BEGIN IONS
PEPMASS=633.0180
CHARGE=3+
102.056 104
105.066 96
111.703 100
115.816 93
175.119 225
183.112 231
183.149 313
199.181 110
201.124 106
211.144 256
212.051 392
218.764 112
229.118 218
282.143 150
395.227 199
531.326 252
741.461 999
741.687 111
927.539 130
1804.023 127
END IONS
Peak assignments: y1 at 175.119, y5 at 531.326, y7 at 741.461, b2 at 229.118, b3-H2O at 282.143, b4-H2O at 395.227, a1 at 102.056, a2 at 201.124, internal PL-CO at 183.149, internal PL at 211.144
Proposed sequence: EVAIITAGSQGEPLAALTR
Reliability: 90%
Chemical formula: C82H141N23O28 | Precursor mass error: +0.3 ppm | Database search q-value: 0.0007 | Protein: Ribonuclease J2 (rnjB, O31760) | Residues: 293-311 | Organism: Bacillus subtilis | Measured neutral mass: 1896.032 Da | Order taken from the database: E1-V2, A3-E12, P13-L14, A15-T18

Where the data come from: Species: Bacillus subtilis subsp. subtilis str. 168. Recorded for this sample: strain: 168. Proteolysis was carried out with trypsin. Run on Q Exactive.